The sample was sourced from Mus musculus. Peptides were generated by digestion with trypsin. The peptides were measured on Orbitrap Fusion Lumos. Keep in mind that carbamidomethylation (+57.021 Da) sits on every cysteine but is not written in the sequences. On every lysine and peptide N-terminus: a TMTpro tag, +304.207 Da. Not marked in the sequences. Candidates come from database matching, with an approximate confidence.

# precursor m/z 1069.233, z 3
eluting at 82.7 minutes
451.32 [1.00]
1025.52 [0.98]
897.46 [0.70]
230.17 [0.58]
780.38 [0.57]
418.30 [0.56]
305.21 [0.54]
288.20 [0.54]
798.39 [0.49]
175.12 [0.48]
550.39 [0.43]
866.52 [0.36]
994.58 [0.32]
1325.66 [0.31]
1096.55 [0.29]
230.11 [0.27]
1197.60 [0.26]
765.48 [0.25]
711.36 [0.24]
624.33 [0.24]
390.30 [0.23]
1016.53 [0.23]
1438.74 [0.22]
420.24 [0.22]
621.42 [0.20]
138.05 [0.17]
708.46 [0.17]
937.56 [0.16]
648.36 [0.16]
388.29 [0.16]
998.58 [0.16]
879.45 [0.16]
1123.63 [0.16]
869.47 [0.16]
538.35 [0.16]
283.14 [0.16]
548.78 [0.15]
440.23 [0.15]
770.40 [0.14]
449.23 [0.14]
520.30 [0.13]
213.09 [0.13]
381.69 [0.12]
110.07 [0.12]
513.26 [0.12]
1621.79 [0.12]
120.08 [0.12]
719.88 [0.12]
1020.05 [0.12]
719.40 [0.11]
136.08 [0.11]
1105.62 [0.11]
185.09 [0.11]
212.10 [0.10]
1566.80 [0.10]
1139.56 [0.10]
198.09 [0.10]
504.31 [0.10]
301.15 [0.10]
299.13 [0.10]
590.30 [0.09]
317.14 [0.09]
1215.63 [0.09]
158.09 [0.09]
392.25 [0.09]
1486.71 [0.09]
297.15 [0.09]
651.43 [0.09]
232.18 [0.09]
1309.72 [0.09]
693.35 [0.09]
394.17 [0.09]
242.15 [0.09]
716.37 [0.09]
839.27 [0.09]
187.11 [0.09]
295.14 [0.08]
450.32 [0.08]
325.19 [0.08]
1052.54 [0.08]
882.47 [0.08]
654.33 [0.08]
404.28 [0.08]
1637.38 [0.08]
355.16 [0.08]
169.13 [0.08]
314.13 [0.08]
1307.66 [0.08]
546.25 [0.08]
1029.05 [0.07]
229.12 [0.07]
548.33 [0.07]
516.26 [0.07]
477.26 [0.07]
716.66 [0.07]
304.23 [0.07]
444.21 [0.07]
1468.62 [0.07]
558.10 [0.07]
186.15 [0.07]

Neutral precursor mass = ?
In daltons, 3204.677, from (m/z − 1.00728) × 3.

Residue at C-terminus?
Lysine, K.

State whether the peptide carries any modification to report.
Yep: deamidation on N1.

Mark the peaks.
y1 = 451.32; y2 = 550.39; y3 = 621.42; y4 = 708.46; y5 = 765.48; y6 = 866.52; y7 = 937.56; y8 = 994.58; y9 = 1123.63; y11 = 1309.72; y12 2+ = 719.40; b1 = 420.24; b2 = 477.26; b3 = 624.33; b4 = 711.36; b5 = 798.39; b6 = 897.46; b7 = 1025.52; b8 = 1096.55; b9 = 1197.60; b10 = 1325.66; b11 = 1438.74; b12 = 1566.80; y9-H2O = 1105.62; b4-H2O = 693.35; b5-H2O = 780.38; b6-H2O = 879.45; b10-H2O = 1307.66; a1 = 392.25; a5 = 770.40; a6 = 869.47; SV internal = 187.11; TQ-H2O internal = 212.10; VE internal = 229.12; TQ internal = 230.11; QL internal = 242.15; QAT-H2O internal = 283.14; TQS-H2O internal = 299.13; QAT internal = 301.15; TQS internal = 317.14; QSVE internal = 444.21; imm. F = 120.08; tag ion = 305.21

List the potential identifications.
N[+0.9840]GFSSVQATQLQTTQSVEGATGSAVK
ID confidence: 0.99
Next best: none

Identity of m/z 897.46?
The m/z 897.46 peak is b6, meaning the first 6 residues (NGFSSV), charge 1+.